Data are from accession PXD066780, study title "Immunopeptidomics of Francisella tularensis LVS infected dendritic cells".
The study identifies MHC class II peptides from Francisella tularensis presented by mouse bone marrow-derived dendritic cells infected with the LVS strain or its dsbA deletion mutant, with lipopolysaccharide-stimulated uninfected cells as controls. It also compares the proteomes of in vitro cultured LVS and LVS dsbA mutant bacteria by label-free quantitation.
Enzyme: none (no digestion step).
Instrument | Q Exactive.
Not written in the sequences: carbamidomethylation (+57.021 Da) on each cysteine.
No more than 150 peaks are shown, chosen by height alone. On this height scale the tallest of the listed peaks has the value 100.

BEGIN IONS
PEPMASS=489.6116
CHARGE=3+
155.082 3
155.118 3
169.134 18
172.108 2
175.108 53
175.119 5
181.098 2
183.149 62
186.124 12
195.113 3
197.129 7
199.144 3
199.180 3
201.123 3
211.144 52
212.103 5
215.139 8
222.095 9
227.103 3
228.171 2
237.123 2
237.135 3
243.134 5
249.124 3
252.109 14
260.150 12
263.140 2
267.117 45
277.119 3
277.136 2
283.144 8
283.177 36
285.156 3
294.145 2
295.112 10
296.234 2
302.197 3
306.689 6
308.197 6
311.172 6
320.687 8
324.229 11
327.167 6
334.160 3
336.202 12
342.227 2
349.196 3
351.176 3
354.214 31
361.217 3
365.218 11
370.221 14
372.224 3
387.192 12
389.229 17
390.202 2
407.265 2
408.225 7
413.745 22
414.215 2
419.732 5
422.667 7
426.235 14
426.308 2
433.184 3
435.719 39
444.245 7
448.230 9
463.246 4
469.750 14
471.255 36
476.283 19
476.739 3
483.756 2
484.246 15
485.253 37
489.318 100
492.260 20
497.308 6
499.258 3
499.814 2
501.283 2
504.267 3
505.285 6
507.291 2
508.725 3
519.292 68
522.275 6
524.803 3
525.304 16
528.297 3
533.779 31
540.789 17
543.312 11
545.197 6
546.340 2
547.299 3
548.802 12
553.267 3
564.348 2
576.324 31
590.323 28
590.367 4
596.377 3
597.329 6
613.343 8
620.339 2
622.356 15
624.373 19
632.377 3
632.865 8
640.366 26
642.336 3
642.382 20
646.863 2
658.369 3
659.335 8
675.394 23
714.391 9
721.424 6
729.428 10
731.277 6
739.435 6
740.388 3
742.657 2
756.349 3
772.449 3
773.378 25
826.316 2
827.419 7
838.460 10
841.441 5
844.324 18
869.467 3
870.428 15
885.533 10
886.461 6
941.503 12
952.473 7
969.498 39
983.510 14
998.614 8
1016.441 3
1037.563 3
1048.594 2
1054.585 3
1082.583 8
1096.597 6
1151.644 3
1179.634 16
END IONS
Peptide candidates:
  MYKVHNPVPLIVG, 99%
Modifications: none
Formula: C69H111N17O16S
Monoisotopic mass: 1465.8115 Da
Matched intensity: 27%
Bonds covered: 9 of 12
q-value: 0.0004
Measured neutral mass: 1465.813 Da
What each peak is: y2 (175.108), a2 (267.117), b2 (295.112), int NPV (311.172), int PLI (324.229), int VHN (351.176), b6^2+ (387.192), int PVPL (407.265), int NPVP (408.225), b7^2+ (435.719), int VHNP (448.230), b8-NH3^2+ (476.739), b8^2+ (485.253), b4-H2O (504.267), b4 (522.275), int YKVH (528.297), b9^2+ (533.779), b10^2+ (590.323), b11^2+ (646.863), b5 (659.335), b6-NH3 (756.349), b6 (773.378), b7 (870.428), a8 (941.503), b8-NH3 (952.473), b8 (969.498), a10 (1151.644), b10 (1179.634)